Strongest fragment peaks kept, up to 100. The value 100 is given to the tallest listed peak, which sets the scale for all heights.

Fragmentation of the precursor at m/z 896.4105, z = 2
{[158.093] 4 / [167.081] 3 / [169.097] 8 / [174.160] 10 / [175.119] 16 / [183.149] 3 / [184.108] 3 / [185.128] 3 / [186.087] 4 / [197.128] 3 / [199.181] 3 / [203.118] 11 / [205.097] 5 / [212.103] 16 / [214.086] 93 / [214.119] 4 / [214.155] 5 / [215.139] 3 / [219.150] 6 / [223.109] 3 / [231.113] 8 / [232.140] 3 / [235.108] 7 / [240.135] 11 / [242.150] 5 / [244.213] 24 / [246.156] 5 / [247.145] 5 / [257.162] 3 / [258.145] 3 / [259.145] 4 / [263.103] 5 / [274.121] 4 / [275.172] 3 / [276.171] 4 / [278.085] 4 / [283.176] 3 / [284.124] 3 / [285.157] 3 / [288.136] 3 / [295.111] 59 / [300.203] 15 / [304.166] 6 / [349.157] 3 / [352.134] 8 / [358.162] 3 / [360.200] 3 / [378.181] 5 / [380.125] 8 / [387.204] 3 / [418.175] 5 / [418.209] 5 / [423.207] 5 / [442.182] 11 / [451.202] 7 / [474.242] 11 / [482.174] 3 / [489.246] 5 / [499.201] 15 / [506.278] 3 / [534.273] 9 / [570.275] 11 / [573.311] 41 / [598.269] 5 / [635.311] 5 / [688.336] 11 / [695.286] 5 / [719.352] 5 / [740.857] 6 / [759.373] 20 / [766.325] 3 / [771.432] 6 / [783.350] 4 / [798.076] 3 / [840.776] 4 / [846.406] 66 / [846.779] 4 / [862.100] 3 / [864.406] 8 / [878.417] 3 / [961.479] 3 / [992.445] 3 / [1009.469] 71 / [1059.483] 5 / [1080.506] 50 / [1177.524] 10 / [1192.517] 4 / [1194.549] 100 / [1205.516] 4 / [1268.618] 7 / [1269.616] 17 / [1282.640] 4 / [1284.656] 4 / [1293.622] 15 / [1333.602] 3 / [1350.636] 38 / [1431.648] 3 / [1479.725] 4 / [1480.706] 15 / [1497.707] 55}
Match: FM[Oxidation]FGVNAYSADVNNAR (confidence 99%)
PTMs: oxidation on M2 | Theoretical neutral mass: 1790.8046 Da | Matched intensity: 63% | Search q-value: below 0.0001 | Neutral mass: 1790.806 Da | Order taken from the database: F1-M2
What each peak is:
158.093  y1-NH3
175.119  y1
186.087  internal-NA
205.097  internal-FG
214.119  internal-VN
231.113  b2-CH4SO
235.108  internal-AY
246.156  y2
285.157  internal-VNA
295.111  b2
304.166  internal-FGV
352.134  internal-M[Oxidation]FG
360.200  y3
378.181  b3-CH4SO
418.209  internal-FGVN
442.182  b3
451.202  internal-M[Oxidation]FGV
474.242  y4
499.201  b4
534.273  b5-CH4SO
570.275  a5
573.311  y5
598.269  b5
688.336  y6
695.286  b6-NH3
719.352  b7-CH4SO
759.373  y7
766.325  b7-NH3
783.350  b7
846.406  y8
864.406  prec-CH4SO++
992.445  y9-NH3
1009.469  y9
1080.506  y10
1177.524  y11-NH3
1194.549  y11
1293.622  y12
1333.602  y13-NH3
1350.636  y13
1497.707  y14

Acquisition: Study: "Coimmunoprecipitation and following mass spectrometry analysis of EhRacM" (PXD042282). Biological source: Entamoeba histolytica HM-1:IMSS. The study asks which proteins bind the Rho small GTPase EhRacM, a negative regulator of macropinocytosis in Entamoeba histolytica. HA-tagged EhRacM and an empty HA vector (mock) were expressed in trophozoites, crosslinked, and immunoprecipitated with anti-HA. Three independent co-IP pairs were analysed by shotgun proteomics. Recorded for this sample: strain: HM-1:IMSS; material: trophozoites; genotype: HA-EhRacM overexpression; treatment: DSP crosslinking; medium: BIS medium; extract: anti-HA co-immunoprecipitation eluate. Digestion: trypsin. Run on Orbitrap Fusion Lumos.